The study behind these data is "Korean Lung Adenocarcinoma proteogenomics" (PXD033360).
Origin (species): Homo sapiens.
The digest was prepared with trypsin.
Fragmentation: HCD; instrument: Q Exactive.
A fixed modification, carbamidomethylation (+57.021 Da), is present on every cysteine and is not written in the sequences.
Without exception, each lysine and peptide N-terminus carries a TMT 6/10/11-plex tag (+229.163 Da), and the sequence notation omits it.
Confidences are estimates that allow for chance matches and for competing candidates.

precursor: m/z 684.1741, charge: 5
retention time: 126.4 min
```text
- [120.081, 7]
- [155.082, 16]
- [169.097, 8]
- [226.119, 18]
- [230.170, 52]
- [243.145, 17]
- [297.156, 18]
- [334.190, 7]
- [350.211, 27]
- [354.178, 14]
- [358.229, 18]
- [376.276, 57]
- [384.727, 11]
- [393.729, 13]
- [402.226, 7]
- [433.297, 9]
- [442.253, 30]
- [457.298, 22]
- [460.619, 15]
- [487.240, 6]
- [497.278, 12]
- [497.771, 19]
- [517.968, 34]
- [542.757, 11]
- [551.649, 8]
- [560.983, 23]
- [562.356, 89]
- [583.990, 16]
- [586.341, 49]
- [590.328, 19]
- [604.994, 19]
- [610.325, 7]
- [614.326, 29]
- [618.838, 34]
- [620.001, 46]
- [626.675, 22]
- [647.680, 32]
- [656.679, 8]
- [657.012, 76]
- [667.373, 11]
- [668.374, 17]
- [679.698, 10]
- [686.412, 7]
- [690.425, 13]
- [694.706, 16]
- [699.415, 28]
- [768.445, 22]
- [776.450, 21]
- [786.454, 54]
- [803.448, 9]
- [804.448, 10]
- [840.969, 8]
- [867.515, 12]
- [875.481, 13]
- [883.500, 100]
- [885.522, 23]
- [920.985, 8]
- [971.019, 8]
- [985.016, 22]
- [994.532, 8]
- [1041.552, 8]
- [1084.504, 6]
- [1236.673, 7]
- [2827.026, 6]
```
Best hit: QVEVTVHKGDECQLVGPAQPSHWK
Match confidence: very strong, 99%
Close rivals: none close
Mods: only the fixed ones; Elemental formula: C143[13C]12H245N38[15N]3O43S; Calculated mass: 3415.8279 Da; Share of listed intensity explained: 78%; Protein match: Plectin (PLEC, Q15149); Location: 954-977; Taxon: Homo sapiens; Order not shown by the fragments: V4-T5, H7-K8, G9-D10, P17-Q19
What each peak is:
155.08,internal-GP
169.10,internal-PA
226.12,internal-QP
230.17,tag ion
297.16,internal-PAQ
350.21,y3++
354.18,internal-GPAQ
358.23,b1
376.28,y1
393.73,y4++
442.25,y5++
457.30,b2
460.62,b8+++
497.28,y6-H2O++
497.77,y6-NH3++
517.97,b10+++
560.98,b11+++
562.36,y2
586.34,b3
590.33,y8++
610.33,y9-NH3++
614.33,b12+++
618.84,y9++
657.01,b13+++
667.37,internal-HKGD
668.37,y10++
690.43,b8++
694.71,b14+++
699.42,y3
768.45,b5-H2O
776.45,b10++
786.45,b5
840.97,b11++
867.52,b6-H2O
883.50,y5
885.52,b6
920.99,b12++
985.02,b13++
994.53,y6-NH3
1041.55,b14++
1236.67,y9